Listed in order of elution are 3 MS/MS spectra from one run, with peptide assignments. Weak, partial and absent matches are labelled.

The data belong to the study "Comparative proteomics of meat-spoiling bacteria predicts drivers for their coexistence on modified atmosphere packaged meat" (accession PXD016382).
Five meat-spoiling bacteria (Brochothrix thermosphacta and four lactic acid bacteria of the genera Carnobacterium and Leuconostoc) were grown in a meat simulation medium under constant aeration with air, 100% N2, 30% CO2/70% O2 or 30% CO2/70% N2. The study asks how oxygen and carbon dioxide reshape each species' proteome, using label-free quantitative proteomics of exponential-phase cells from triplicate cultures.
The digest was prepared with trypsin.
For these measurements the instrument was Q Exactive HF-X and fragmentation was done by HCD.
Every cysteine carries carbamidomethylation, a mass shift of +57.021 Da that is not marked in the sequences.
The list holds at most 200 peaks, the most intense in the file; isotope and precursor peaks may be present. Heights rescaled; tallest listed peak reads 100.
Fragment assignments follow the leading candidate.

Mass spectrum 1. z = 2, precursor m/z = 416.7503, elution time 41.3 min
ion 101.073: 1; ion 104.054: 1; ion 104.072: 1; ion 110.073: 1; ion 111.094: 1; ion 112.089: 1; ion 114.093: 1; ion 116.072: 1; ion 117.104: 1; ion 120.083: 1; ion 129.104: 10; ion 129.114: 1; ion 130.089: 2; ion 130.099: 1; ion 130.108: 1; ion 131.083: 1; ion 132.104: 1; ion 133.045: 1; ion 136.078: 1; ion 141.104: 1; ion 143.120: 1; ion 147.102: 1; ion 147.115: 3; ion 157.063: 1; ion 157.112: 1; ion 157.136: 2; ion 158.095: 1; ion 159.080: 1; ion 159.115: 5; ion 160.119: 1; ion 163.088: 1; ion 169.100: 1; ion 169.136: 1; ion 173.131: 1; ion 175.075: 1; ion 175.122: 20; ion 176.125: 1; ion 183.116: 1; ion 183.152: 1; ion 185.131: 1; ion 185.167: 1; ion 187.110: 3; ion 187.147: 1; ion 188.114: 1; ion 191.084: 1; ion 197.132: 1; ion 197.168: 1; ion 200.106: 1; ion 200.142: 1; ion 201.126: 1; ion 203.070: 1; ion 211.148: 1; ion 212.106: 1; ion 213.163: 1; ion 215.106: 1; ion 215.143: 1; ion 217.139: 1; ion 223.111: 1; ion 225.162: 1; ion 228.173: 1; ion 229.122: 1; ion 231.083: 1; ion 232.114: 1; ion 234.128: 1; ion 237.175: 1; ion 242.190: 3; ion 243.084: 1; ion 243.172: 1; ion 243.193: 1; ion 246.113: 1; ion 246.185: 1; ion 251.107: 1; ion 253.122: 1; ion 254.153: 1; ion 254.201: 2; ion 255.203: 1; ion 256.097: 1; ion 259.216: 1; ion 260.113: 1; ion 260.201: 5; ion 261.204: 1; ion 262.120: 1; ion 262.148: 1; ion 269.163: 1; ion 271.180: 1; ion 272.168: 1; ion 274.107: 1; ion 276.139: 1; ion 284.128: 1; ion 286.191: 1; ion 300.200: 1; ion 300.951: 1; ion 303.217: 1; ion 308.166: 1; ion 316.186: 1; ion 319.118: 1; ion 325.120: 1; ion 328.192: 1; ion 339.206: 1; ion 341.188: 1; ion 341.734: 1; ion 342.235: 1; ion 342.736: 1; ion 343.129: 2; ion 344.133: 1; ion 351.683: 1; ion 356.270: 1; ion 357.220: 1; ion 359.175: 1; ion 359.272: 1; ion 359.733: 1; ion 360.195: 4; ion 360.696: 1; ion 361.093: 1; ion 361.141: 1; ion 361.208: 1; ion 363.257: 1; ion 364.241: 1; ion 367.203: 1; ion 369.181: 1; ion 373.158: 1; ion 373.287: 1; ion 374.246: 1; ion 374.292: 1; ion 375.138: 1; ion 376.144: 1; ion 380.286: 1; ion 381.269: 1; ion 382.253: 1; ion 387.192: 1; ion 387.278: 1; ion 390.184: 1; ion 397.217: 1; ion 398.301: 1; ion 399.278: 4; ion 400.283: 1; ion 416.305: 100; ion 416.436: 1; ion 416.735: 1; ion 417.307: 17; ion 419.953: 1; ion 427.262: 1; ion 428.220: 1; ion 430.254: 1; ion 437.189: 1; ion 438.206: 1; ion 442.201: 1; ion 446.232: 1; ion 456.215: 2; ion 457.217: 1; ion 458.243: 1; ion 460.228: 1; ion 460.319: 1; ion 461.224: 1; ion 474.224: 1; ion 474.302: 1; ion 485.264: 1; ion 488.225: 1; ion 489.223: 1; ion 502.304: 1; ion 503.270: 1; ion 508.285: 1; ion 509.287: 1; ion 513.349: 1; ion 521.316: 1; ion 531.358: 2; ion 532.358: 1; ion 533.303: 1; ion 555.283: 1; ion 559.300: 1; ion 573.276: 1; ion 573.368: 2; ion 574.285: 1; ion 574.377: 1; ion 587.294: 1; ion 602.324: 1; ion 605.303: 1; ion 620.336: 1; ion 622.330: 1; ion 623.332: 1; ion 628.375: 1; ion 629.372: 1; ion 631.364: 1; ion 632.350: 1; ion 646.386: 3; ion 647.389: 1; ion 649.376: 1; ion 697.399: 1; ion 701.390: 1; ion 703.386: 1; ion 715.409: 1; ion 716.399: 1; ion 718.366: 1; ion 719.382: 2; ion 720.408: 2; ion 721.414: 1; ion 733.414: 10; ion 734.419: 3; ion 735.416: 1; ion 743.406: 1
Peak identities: 733.414 -> y7; 129.104 -> y1-18; 260.201 -> y2; 159.115 -> a2; 646.386 -> y6; 187.110 -> b2; 734.419 -> y7 13C; 147.115 -> y1; 242.190 -> y2-18; 531.358 -> y5; 130.089 -> y1-17; 274.107 -> int. DGT; 361.141 -> int. SDGT; 715.409 -> y7-18; 373.287 -> y3; 256.097 -> int. DGT-18; 647.389 -> y6 13C; 261.204 -> y2 13C; 387.192 -> int. DGTI; 532.358 -> y5 13C; 513.349 -> y5-18; 284.128 -> b3-18; 716.399 -> y7-17; 169.100 -> b2-18; 628.375 -> y6-18; 442.201 -> b5-18; 555.283 -> b6-18; 188.114 -> b2 13C; 243.172 -> y2-17; 160.119 -> a2 13C; 243.193 -> y2-18 13C; 735.416 -> y7 13C2; 374.292 -> y3 13C
Interpretation: VSDGTIIK [95%]
Chemical formula: C36H65N9O13
Theoretical neutral mass: 831.4702 Da
Protein's organism: Carnobacterium maltaromaticum
Likely interfering peptide: VCVDLVK (2+, m/z 416.74): 246.185 -> y2; 359.272 -> y3; 474.302 -> y4; 573.368 -> y5; 587.294 -> b5

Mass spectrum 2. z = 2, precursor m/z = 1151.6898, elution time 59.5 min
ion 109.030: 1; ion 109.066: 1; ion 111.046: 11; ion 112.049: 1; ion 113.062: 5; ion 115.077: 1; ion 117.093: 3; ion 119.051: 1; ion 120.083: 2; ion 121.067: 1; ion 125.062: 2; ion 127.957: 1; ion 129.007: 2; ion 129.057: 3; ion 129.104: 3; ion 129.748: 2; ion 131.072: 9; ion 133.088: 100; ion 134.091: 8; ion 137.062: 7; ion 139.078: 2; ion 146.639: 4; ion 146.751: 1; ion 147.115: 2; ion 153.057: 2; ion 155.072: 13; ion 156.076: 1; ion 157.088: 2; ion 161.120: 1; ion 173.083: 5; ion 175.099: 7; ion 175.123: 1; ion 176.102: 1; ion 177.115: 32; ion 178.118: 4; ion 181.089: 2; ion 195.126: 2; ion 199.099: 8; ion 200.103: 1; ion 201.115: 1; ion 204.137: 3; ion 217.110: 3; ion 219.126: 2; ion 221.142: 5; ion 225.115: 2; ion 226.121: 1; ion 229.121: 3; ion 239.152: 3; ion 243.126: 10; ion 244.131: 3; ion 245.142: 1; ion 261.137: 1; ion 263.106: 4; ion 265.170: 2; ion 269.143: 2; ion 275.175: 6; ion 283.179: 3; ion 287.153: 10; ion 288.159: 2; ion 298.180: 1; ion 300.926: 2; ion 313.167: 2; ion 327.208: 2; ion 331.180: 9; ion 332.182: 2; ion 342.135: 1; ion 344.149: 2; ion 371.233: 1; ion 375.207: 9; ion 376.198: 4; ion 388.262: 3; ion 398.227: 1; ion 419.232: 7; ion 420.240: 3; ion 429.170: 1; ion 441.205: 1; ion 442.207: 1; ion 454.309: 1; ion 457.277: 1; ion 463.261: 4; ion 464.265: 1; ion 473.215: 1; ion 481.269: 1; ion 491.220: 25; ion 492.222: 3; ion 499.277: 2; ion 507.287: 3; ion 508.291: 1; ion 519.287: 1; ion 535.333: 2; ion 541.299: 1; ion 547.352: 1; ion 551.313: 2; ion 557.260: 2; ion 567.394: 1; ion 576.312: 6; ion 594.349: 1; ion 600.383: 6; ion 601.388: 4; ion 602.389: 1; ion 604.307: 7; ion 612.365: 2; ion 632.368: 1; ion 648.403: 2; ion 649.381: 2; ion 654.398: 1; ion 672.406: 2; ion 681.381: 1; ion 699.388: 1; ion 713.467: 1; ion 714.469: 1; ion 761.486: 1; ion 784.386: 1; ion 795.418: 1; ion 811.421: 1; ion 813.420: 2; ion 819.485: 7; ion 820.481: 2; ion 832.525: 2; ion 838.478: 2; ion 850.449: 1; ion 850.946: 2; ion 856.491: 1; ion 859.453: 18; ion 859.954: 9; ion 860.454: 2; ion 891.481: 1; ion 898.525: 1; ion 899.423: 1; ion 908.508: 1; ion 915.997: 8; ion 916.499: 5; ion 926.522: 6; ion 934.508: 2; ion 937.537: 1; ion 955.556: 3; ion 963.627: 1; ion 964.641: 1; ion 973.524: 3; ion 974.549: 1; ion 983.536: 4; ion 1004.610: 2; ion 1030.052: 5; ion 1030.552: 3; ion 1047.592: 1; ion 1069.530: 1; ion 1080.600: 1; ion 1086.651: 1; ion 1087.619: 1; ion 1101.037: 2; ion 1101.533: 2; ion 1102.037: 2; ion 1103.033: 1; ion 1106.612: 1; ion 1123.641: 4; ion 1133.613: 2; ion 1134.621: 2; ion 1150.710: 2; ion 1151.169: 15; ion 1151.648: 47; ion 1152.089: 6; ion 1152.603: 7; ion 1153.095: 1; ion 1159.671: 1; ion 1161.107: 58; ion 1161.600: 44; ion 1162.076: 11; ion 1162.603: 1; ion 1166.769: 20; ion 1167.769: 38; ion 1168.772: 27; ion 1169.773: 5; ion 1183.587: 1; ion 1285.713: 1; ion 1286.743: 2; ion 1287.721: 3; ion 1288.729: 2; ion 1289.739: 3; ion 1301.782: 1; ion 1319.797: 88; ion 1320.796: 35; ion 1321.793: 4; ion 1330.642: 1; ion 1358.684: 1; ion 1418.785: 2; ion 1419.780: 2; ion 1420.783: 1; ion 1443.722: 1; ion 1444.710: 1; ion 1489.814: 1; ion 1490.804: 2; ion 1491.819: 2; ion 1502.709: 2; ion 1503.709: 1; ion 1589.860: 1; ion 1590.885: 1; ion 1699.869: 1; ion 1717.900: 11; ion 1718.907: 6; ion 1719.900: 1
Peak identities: no assignments
Interpretation: no peptide assigned

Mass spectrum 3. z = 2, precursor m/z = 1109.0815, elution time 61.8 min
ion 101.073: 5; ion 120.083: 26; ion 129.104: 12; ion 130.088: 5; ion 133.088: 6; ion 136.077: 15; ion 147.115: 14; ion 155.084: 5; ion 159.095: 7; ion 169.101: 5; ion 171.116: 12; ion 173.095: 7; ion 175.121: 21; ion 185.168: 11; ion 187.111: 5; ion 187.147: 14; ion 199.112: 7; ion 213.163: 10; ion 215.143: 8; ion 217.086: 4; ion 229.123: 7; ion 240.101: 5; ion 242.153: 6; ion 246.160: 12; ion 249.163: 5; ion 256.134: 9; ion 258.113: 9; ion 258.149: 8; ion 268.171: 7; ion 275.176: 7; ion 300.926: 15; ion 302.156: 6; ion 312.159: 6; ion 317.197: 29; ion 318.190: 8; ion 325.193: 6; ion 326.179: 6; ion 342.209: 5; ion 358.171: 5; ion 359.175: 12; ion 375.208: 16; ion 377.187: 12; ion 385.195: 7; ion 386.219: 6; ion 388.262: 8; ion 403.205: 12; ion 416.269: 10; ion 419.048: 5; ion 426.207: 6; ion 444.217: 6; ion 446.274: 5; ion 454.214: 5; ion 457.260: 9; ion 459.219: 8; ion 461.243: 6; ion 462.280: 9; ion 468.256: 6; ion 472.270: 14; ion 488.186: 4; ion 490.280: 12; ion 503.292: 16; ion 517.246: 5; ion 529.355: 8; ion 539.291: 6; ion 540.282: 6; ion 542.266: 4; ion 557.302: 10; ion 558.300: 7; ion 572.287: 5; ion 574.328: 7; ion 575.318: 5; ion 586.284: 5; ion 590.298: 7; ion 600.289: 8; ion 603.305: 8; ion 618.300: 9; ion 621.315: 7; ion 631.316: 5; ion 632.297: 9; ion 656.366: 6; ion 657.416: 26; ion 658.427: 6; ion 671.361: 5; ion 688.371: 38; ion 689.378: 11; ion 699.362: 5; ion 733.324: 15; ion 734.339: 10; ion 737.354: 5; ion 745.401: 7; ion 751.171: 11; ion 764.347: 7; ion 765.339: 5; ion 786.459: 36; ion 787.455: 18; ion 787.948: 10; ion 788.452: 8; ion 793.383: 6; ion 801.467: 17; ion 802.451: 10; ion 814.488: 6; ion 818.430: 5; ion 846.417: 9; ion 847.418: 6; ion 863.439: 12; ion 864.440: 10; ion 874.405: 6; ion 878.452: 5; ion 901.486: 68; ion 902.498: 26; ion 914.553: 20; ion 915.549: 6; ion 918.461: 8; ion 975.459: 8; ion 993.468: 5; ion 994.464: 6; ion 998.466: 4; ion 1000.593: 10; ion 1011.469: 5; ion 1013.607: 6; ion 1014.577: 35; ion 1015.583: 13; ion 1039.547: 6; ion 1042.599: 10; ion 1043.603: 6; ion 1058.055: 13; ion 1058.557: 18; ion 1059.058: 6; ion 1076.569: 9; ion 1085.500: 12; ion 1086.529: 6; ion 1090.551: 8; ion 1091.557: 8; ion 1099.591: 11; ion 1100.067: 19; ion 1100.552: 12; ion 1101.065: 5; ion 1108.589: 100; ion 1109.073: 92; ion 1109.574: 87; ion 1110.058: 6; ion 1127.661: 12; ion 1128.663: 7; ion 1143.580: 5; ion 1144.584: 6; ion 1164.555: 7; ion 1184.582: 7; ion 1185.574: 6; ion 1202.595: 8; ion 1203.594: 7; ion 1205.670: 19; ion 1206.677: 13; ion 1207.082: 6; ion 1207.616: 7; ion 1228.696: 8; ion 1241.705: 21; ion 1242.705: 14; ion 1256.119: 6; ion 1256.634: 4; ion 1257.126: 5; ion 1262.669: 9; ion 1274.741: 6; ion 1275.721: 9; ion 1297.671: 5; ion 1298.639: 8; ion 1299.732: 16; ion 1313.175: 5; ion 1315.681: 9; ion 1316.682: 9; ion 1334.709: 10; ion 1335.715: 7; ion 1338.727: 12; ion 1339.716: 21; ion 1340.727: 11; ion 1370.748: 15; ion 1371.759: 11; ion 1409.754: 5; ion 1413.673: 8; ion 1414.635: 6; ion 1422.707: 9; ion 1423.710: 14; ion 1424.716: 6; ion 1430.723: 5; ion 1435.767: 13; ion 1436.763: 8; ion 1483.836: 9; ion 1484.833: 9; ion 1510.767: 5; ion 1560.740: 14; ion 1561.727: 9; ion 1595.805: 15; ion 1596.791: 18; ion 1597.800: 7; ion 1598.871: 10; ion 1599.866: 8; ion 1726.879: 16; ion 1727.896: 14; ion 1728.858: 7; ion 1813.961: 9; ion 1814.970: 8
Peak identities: 901.486 -> y7; 786.459 -> y6; 1014.577 -> y8; 120.083 -> immonium F; 657.416 -> y5; 175.121 -> y1; 1100.067 -> parent-18(2+); 787.455 -> y6 13C; 1560.740 -> b14; 1015.583 -> y8 13C; 185.168 -> a2; 416.269 -> y3; 213.163 -> b2; 1316.682 -> b12; 788.452 -> y6 13C2; 529.355 -> y4; 325.193 -> int. LPN; 101.073 -> immonium Q
Interpretation: VLPNM[Oxidation]DPSSFVIDEQILQR [90%]
Chemical formula: C97H157N25O32S
Theoretical neutral mass: 2216.1147 Da
Protein's organism: Carnobacterium divergens